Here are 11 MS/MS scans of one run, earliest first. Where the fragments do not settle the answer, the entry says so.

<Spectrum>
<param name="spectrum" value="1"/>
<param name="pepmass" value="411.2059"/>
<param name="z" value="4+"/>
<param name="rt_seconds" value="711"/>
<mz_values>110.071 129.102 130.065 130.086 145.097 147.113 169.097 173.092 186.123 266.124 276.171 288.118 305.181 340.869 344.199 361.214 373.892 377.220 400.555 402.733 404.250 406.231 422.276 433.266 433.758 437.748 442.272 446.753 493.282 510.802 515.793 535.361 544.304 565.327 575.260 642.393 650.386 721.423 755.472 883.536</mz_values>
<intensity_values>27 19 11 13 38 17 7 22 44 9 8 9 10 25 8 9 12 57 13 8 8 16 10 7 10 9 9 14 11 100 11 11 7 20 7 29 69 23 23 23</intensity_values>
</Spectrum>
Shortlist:
  AANRDGHSAWTAVSAK, probability 0.60
Peak identities: H immonium at 110.071, y1-H2O at 129.102, y1-NH3 at 130.086, y1 at 147.113, y3 at 305.181, y4 at 404.250, b11-H2O++ at 575.260

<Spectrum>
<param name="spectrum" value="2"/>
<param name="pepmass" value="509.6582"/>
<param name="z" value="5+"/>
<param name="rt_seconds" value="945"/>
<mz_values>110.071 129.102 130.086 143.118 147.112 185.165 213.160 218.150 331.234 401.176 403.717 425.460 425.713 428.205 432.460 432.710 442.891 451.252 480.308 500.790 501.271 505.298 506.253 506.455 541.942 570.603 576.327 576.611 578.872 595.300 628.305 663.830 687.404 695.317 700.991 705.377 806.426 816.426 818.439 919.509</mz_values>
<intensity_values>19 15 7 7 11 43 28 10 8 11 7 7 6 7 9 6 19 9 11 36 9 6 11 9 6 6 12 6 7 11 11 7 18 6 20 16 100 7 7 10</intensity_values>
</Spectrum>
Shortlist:
  REDLNHTGAHKLNHCMGEGLLAK, probability 0.90
Peak identities: H immonium at 110.071, y1-H2O at 129.102, y1-NH3 at 130.086, y1 at 147.112, y2 at 218.150, y3 at 331.234, b3 at 401.176, precursor-NH3^5 at 506.253, precursor-NH3^5 iso1 at 506.455, b14+++ at 541.942, b5 at 628.305, y7 at 687.404, b19+++ at 700.991, y8 at 818.439
Likely interfering peptide: VLTEASTLGK, 2+, precursor 509.79. Ions: b2 at 213.160, y5 at 505.298, y7 at 705.377, y8 at 806.426, y9 at 919.509

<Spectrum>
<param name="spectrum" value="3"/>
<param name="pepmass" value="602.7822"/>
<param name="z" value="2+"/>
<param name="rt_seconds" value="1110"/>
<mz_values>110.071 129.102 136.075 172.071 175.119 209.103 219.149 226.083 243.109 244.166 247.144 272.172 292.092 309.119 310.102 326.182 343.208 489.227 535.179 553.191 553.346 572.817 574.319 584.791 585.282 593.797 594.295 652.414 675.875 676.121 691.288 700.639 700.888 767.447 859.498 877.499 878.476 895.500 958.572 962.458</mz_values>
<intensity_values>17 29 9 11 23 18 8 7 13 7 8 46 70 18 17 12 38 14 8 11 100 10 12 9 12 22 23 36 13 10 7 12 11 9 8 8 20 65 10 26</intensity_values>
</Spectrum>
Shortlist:
  NGAPSYLDDPR, probability 0.90
Peak identities: Y immonium at 136.075, b2 at 172.071, y1 at 175.119, b3-NH3 at 226.083, b3 at 243.109, y2 at 272.172, y8 at 962.458

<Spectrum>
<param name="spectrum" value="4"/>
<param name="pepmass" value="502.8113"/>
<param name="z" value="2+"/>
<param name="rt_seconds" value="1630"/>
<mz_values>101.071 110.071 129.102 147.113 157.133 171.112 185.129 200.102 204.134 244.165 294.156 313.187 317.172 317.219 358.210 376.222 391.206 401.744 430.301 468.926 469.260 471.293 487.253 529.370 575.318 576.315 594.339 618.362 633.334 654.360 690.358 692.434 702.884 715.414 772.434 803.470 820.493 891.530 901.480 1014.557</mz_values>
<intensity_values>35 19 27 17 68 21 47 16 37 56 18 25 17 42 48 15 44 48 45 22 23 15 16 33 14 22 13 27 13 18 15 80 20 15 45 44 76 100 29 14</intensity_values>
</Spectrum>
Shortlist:
  IAQYVLLGK, probability 0.99
Peak identities: Q immonium at 101.071, y1-H2O at 129.102, y1 at 147.113, a2 at 157.133, internal LG at 171.112, b2 at 185.129, internal AQ at 200.102, y2 at 204.134, b3 at 313.187, y3 at 317.219, internal YVL at 376.222, y4 at 430.301, y5 at 529.370, b5 at 575.318, y6 at 692.434, y7-NH3 at 803.470, y7 at 820.493, y8 at 891.530
Likely interfering peptide: TPGVHLEGPFINPK, 3+, precursor 502.61. Ions: y2 at 244.165, y3 at 358.210, y4 at 471.293, y5 at 618.362, y6 at 715.414, y7 at 772.434, y8 at 901.480, y9 at 1014.557

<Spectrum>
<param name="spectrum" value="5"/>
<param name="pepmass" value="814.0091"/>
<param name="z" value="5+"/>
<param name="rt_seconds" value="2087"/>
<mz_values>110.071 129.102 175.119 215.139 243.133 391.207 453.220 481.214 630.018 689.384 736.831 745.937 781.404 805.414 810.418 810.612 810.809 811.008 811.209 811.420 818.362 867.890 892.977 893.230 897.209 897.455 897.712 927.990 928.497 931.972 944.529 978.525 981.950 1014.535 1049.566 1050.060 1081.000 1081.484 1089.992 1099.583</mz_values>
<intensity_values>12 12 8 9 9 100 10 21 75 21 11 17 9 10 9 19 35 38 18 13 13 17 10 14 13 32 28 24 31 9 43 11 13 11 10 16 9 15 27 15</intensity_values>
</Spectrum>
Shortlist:
  NSAAHPDTAAGLDHNYVLDSEPGDKIAAILLDPESRHR, probability 0.90
Peak identities: H immonium at 110.071, y1 at 175.119, y6++ at 391.207, a5 at 453.220, b5 at 481.214, y17+++ at 630.018, y12++ at 689.384, b15++ at 736.831, y13++ at 745.937, y6 at 781.404, precursor-NH3^5 at 810.612, precursor-NH3^5 iso1 at 810.809, precursor-NH3^5 iso2 at 811.008, precursor-NH3^5 iso3 at 811.209, b16++ at 818.362, b17++ at 867.890, y17++ at 944.529, b19++ at 981.950, b21-H2O++ at 1081.000, b21-NH3++ at 1081.484, b21++ at 1089.992

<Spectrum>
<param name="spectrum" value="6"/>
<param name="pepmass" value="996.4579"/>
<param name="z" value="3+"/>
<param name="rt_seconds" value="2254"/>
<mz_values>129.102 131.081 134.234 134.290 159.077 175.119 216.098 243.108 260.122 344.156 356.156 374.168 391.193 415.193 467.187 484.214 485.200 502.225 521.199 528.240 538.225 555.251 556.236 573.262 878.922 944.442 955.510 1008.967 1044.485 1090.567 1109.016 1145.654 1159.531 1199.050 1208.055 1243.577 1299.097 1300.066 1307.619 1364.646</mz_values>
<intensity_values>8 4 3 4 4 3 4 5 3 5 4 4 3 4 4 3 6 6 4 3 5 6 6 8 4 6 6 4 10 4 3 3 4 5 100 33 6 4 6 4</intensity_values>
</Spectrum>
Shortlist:
  SATNQAPTEAEMGTEGEEGVFFMELRR, probability 0.90
Peak identities: a2 at 131.081, b2 at 159.077, y1 at 175.119, internal TN at 216.098, internal NQ at 243.108, b3 at 260.122, internal TNQ at 344.156, b4-H2O at 356.156, b4 at 374.168, internal ATNQ at 415.193, b5-H2O at 484.214, b5-NH3 at 485.200, b5 at 502.225, b6-H2O at 555.251, b6-NH3 at 556.236, b6 at 573.262, y15++ at 878.922, y16++ at 944.442, y17++ at 1008.967, y18++ at 1044.485, y19++ at 1109.016, y20++ at 1159.531, y21-H2O++ at 1199.050, y21++ at 1208.055, y22++ at 1243.577, y23-NH3++ at 1299.097, y23++ at 1307.619

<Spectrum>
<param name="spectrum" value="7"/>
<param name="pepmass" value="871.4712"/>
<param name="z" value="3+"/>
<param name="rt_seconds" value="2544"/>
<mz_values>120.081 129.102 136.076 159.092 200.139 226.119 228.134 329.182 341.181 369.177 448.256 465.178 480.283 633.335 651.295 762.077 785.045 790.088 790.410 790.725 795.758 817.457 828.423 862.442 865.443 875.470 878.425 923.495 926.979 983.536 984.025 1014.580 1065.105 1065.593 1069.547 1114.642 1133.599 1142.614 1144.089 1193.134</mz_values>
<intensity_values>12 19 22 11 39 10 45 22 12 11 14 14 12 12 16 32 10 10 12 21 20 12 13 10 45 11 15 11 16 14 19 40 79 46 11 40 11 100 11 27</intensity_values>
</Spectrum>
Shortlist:
  NLTPEQLKGRLEELLNISSSNEK, probability 0.60
Peak identities: y1-H2O at 129.102, a2 at 200.139, b2 at 228.134, b3 at 329.182, y6 at 651.295, y20+++ at 762.077, y21+++ at 795.758, y8 at 878.425, y20-H2O++ at 1133.599, y20++ at 1142.614, y21++ at 1193.134

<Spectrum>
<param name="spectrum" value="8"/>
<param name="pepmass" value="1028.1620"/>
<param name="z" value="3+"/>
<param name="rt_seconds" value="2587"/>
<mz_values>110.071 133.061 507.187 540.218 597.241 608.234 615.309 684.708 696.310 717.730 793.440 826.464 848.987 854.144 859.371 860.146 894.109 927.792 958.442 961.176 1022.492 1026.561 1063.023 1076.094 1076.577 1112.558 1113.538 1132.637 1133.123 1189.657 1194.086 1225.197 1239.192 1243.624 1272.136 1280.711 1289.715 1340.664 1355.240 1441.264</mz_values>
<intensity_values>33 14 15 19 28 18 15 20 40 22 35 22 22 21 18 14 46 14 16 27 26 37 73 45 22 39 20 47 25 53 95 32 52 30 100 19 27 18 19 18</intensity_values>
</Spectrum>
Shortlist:
  DWTHGVYVGATMGSEMTAAAFGNIGQVRR, probability 0.60
Peak identities: H immonium at 110.071, b4 at 540.218, b5 at 597.241, b6 at 696.310, b7 at 859.371, y26+++ at 894.109, y27+++ at 927.792, b8 at 958.442, precursor-NH3+++ at 1022.492, y21++ at 1063.023, y22++ at 1112.558, y23++ at 1194.086, y24++ at 1243.624, y25++ at 1272.136, y26++ at 1340.664

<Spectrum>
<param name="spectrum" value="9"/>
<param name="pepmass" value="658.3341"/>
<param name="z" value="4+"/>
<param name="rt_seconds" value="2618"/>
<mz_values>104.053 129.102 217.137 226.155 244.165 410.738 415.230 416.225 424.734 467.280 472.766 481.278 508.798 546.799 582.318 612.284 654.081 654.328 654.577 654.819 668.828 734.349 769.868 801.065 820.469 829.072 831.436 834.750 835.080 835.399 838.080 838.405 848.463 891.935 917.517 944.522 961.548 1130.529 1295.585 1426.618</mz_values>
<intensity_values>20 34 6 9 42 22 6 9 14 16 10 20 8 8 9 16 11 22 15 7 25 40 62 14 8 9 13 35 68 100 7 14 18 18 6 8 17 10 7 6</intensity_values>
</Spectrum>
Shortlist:
  KTFRESVLMAMIFRDMMQGNPK, probability 0.90
Peak identities: M immonium at 104.053, y1-H2O at 129.102, y2-H2O at 226.155, y2 at 244.165, y4 at 415.230, b7-NH3++ at 416.225, b7++ at 424.734, b8-NH3++ at 472.766, b8++ at 481.278, b9++ at 546.799, b10++ at 582.318, y10++ at 612.284, precursor-NH3++++ at 654.081, precursor-NH3++++ iso1 at 654.328, precursor-NH3++++ iso2 at 654.577, y11++ at 668.828, y12++ at 734.349, y13++ at 769.868, y20+++ at 801.065, a7 at 820.469, b7-NH3 at 831.436, y21+++ at 834.750, y21+++ iso1 at 835.080, y14++ at 835.399, b7 at 848.463, y15++ at 891.935, b8-NH3 at 944.522, b8 at 961.548

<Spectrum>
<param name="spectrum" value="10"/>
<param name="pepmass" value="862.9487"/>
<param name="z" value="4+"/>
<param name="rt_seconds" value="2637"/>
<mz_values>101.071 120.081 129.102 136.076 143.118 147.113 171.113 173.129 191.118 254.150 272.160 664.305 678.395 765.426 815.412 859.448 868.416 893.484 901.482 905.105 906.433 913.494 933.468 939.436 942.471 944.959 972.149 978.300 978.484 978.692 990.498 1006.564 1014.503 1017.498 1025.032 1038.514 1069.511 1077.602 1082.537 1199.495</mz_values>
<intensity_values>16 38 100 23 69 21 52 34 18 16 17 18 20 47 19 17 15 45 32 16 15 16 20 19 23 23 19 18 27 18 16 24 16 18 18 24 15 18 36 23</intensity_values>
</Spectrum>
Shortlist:
  KDNAAAGAFYRELAEKFPSSAFALQSGGYLLR, probability 0.60
Peak identities: Q immonium at 101.071, F immonium at 120.081, Y immonium at 136.076, y6 at 678.395, y7 at 765.426, b16-H2O++ at 859.448, y8 at 893.484, b17-NH3++ at 933.468, b18++ at 990.498, y9 at 1006.564, y10 at 1077.602

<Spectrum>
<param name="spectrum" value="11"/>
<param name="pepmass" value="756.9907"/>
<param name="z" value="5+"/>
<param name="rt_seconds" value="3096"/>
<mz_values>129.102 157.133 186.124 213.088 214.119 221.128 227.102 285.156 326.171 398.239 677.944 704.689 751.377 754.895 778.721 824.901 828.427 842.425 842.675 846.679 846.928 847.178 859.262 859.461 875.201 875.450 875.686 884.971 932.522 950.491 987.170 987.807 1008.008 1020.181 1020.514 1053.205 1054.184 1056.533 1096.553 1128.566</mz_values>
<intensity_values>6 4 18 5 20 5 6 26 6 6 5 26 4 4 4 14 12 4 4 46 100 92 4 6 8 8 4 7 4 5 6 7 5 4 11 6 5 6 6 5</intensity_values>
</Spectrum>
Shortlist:
  NVAIPEVVADYIGRLVNATHPGESEASGGVKYGASPR, probability 0.60
Peak identities: a2 at 186.124, b2 at 214.119, b3 at 285.156, internal PEV at 326.171, b4 at 398.239, y17++ at 824.901, y30+++ at 1020.181, y30+++ iso1 at 1020.514, y31+++ at 1053.205, y33+++ at 1128.566

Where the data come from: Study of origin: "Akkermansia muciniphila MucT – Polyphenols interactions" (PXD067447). The biological material was derived from Akkermansia muciniphila ATCC BAA-835. Conditions of this sample: strain: MucT (ATCC BAA-835); material: cells; medium: basal medium; treatment: vehicle control; time: 12 h. Peptides were generated by digestion with trypsin. Run on Orbitrap Exploris 480, fragmented with HCD.